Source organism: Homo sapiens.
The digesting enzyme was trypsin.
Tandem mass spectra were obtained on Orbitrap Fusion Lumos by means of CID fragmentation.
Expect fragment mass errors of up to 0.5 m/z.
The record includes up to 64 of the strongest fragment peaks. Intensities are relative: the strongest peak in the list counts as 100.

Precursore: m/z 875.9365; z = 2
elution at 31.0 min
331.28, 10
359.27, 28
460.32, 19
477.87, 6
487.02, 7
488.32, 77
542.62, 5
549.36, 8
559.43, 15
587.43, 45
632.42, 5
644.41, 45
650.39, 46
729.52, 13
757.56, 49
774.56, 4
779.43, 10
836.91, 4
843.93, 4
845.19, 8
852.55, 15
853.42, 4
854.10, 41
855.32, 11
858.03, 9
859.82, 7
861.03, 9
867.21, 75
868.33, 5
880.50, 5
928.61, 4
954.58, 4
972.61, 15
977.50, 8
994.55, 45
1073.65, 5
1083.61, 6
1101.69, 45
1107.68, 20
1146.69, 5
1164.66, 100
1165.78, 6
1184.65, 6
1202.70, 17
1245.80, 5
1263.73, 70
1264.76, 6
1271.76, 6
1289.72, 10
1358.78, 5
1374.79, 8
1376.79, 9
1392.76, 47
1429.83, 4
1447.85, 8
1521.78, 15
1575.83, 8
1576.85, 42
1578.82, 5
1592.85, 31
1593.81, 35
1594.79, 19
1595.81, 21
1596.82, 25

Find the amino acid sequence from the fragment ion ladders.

From precursor m/z 875.9365 and charge 2+, the neutral mass comes to 1749.858 Da.

y-ion ladder, read starting at the C-terminus, from H2O plus a proton (19.018):
y? 549.36: +530.34 = residues not identified by this step
y? 650.39: +101.03 = T
y? 779.43: +129.04 = E
y? 880.50: +101.07 = T
y? 994.55: +114.05 = N
y? 1107.68: +113.13 = L/I
y? 1164.66: +56.98 = G
y? 1263.73: +99.07 = V
y? 1392.76: +129.03 = E
The last y ion falls 358.11 short of MH+, which corresponds to E with the terminal +229.16

b series, read from the N-terminus, starting from a proton (1.007):
b1 359.27: +358.26 = E with the terminal +229.16
b2 488.32: +129.05 = E
b3 587.43: +99.11 = V
b4 644.41: +56.98 = G
b5 757.56: +113.15 = L/I
b7 972.61: +215.05 = a mass that would fit N + T, or Q + S
b8 1101.69: +129.08 = E
b9 1202.70: +101.01 = T
b10 1289.72: +87.02 = S
b11 1376.79: +87.07 = S
b12 1447.85: +71.06 = A
b13 1576.85: +129.00 = E
The last b ion falls 156.01 short of MH+ minus water, which corresponds to R

The peptide [TMT6plex]-EEVGINTETSSAER is the match, with a theoretical mass of 1749.858 Da. Note that the steps do not separate L from I.

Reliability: 0.99
Peak assignments: [(549.36, "y5"), (650.39, "y6"), (779.43, "y7"), (880.50, "y8"), (994.55, "y9"), (1107.68, "y10"), (1164.66, "y11"), (1263.73, "y12"), (1392.76, "y13"), (359.27, "b1"), (488.32, "b2"), (587.43, "b3"), (644.41, "b4"), (757.56, "b5"), (972.61, "b7"), (1101.69, "b8"), (1202.70, "b9"), (1289.72, "b10"), (1376.79, "b11"), (1447.85, "b12"), (1576.85, "b13"), (977.50, "y9-NH3"), (1146.69, "y11-H2O"), (1245.80, "y12-H2O"), (1374.79, "y13-H2O"), (954.58, "b7-H2O"), (1083.61, "b8-H2O"), (1184.65, "b9-H2O"), (1271.76, "b10-H2O"), (1358.78, "b11-H2O"), (1429.83, "b12-H2O"), (331.28, "a1"), (460.32, "a2"), (559.43, "a3"), (729.52, "a5"), (1073.65, "a8"), (867.21, "prec-H2O 2+"), (1165.78, "y11 isotope"), (1264.76, "y12 isotope")]